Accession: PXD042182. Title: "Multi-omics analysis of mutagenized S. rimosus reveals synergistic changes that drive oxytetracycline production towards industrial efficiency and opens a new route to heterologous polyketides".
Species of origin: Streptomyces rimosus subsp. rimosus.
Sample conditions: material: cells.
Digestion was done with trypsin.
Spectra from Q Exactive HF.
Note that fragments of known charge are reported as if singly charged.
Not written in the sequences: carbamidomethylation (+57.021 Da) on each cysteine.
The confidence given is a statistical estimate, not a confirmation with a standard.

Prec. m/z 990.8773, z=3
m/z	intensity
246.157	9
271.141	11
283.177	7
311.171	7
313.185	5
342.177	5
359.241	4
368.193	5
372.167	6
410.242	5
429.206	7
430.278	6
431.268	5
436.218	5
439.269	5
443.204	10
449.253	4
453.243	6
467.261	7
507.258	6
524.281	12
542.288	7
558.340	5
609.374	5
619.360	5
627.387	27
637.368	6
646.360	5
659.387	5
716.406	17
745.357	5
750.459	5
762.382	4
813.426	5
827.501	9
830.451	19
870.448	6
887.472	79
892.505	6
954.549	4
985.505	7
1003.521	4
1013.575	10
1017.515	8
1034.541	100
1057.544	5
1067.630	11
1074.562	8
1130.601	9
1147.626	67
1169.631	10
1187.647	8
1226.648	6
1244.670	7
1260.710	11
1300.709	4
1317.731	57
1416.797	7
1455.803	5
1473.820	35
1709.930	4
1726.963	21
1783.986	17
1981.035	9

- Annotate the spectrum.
  y10 (1034.541) | y9 (887.472) | y11 (1147.626) | y13 (1317.731) | y15 (1473.820) | y18 (1726.963) | y8 (830.451) | y7 (716.406) | y19 (1783.986) | b6-H2O (524.281) | y12 (1260.710) | b3 (271.141) | b13-H2O (1169.631) | y2 (246.157) | y11-NH3 (1130.601) | b13 (1187.647) | b12 (1074.562) | y10-NH3 (1017.515) | y14 (1416.797) | int GPGV (311.171) | b11-H2O (985.505) | int PGVGVG (467.261) | b14 (1244.670) | b5 (429.206) | y4 (430.278) | y9-NH3 (870.448) | b14-H2O (1226.648) | y19²⁺ (892.505) | int GIIF (431.268) | b12-NH3 (1057.544) | y15-H2O (1455.803) | b4 (342.177) | b8-NH3 (745.357) | y5 (558.340) | y6 (659.387) | int PGVGV (410.242) | y8-NH3 (813.426) | b11 (1003.521) | y3 (359.241) | y18-NH3 (1709.930) | y13-NH3 (1300.709) | b8 (762.382)

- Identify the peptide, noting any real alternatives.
  GNVASIGYGLAAIGPGVGVGIIFGNGTQALAR, 99%

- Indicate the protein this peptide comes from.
  ATP synthase subunit c (atpE, A0ABY3Z047), residues 13 to 44.

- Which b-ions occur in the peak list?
  b3, b4, b5, b8, b11, b12, b13 and b14.